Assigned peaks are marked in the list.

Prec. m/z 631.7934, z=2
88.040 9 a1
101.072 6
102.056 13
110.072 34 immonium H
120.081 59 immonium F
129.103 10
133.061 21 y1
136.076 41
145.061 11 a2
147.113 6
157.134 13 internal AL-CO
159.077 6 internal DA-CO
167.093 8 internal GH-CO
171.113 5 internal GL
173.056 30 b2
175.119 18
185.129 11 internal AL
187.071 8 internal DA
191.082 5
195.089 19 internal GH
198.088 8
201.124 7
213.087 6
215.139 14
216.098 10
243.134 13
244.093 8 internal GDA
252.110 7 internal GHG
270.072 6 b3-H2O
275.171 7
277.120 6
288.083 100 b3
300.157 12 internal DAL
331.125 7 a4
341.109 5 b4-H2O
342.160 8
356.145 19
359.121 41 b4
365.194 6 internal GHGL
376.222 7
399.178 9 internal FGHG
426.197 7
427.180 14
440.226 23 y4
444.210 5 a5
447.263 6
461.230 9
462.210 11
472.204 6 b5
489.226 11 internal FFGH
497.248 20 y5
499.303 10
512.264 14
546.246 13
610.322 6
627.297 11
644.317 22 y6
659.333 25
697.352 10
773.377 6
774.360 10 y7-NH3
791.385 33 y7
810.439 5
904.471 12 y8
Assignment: DGDALFFGHGLN
P(correct): 99%
Next best: none close
Modifications: none
Molecular formula: C57H79N15O18
Theoretical neutral mass: 1261.5728 Da
Mass error: -0.4 ppm
Intensity explained: 62%
Cleavages seen: 8 of 11
Protein: Ketol-acid reductoisomerase (NADP(+)) (ilvC, A0ABY3YYL1)
Organism: Streptomyces rimosus
Termini: one end was not made by the enzyme
Order not shown by the fragments: D1-G2, H9-L11

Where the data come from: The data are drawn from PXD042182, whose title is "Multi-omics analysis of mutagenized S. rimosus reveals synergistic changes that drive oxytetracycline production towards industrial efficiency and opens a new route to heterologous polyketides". Source organism: Streptomyces rimosus subsp. rimosus. Sample details: material: cells. Proteins were subjected to digestion with trypsin. The mass spectrometer used for acquisition was Q Exactive HF. Peaks come from MaxQuant's processed lists, in which most multiply charged fragments are given as 1+.